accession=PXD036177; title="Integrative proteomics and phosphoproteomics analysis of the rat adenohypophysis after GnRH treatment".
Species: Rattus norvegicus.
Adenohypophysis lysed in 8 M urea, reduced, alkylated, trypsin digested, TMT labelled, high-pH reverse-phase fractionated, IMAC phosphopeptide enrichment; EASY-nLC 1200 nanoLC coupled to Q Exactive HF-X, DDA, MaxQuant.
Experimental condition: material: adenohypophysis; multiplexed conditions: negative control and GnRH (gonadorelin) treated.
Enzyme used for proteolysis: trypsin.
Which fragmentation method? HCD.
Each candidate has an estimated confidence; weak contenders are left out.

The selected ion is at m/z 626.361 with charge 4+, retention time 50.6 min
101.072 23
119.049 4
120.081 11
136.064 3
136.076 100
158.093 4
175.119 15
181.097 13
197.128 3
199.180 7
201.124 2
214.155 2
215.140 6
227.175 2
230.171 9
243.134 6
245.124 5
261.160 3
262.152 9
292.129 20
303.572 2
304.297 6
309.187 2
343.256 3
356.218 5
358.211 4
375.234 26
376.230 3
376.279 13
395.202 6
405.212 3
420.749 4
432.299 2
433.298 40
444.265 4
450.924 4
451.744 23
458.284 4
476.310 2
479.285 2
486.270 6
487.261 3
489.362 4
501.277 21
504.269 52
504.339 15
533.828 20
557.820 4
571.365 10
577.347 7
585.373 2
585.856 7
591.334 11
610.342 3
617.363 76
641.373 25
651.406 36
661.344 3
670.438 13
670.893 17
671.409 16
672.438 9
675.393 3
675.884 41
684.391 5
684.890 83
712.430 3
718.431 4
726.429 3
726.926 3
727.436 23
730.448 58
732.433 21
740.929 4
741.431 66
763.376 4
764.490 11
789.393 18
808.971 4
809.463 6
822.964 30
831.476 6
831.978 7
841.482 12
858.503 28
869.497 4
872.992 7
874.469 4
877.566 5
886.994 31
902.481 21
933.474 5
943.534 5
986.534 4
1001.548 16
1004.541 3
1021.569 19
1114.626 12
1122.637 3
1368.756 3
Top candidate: [TMT6plex]-LLERPLDSQSIYQLIEISR (confidence 99%)
PTMs: a TMT 6/10/11-plex tag on the N-terminus
Backbone bonds with an ion: 13 of 18
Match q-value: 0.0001
Protein match: Secretogranin-2 (Scg2, P10362)
Position in protein: 340-358
Fragment ions:
y1 175.119
y2 262.152
y3 375.234
y5 617.363
y5^2 309.187
y6 730.448
y7 858.503
y8 1021.569
b1 343.256
b6^2 476.310
b7^2 533.828
b8^2 577.347
b9^2 641.373
b10^2 684.890
b11^2 741.431
b12^2 822.964
b13^2 886.994
b14^2 943.534
y1-17 158.093
y2-17 245.124
y3-17 358.211
y4-18 486.270
y6-18 712.430
y7-17 841.482
y7-18^2 420.749
y8-17 1004.541
b10-18^2 675.884
b11-18^2 732.433
int(LI-28) 199.180
int(SI) 201.124
int(LE-28) 215.140
int(LI) 227.175
int(LE) 243.134
int(YQ) 292.129
int(LIE) 356.218
int(IYQ) 405.212
immonium Q 101.072
immonium Y 136.076
tag ion 230.171
Likely interfering peptide: [TMT6plex]-SQTDQLVLIFAGK[TMT6plex] (3+), giving y1 376.279, y2 433.298, y3 504.339, y4 651.406, y5 764.490, b5 789.393, b6 902.481, b7 1001.548, b8 1114.626